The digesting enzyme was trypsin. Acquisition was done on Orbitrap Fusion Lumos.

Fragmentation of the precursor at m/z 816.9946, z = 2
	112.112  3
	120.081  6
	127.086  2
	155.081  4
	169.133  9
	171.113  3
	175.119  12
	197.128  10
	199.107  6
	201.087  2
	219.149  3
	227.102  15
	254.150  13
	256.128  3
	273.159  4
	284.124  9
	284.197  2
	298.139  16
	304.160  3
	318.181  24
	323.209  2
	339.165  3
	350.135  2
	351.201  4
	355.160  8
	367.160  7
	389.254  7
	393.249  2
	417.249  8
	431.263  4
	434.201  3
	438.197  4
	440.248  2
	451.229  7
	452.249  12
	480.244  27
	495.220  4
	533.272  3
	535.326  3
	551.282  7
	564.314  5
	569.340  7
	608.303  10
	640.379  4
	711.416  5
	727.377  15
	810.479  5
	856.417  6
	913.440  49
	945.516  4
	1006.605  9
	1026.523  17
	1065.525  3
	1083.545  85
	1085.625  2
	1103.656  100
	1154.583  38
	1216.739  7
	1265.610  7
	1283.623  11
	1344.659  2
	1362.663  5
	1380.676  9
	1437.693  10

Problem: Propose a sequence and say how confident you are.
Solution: {"VAFVIPPVVAAPPSLR": "99%"}

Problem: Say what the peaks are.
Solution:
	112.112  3 none
	120.081  6 imm(F)
	127.086  2 none
	155.081  4 none
	169.133  9 none
	171.113  3 b2
	175.119  12 y1
	197.128  10 none
	199.107  6 none
	201.087  2 none
	219.149  3 none
	227.102  15 none
	254.150  13 none
	256.128  3 none
	273.159  4 none
	284.124  9 none
	284.197  2 none
	298.139  16 none
	304.160  3 none
	318.181  24 b3
	323.209  2 none
	339.165  3 none
	350.135  2 none
	351.201  4 none
	355.160  8 none
	367.160  7 none
	389.254  7 a4
	393.249  2 int PPVV
	417.249  8 b4
	431.263  4 int AFVI
	434.201  3 none
	438.197  4 none
	440.248  2 none
	451.229  7 none
	452.249  12 none
	480.244  27 none
	495.220  4 none
	533.272  3 none
	535.326  3 int PPVVAA
	551.282  7 none
	564.314  5 none
	569.340  7 y5
	608.303  10 none
	640.379  4 y6
	711.416  5 y7
	727.377  15 none
	810.479  5 y8
	856.417  6 none
	913.440  49 none
	945.516  4 none
	1006.605  9 y10
	1026.523  17 none
	1065.525  3 none
	1083.545  85 none
	1085.625  2 none
	1103.656  100 y11
	1154.583  38 none
	1216.739  7 y12
	1265.610  7 none
	1283.623  11 none
	1344.659  2 none
	1362.663  5 none
	1380.676  9 none
	1437.693  10 none

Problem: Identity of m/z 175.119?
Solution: The signal at m/z 175.119 is annotated y1: the last residue (R), charge 1+.

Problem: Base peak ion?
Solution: Ion: y11. m/z: 1103.656. Corresponds to the last 11 residues (PPVVAAPPSLR), charge 1+.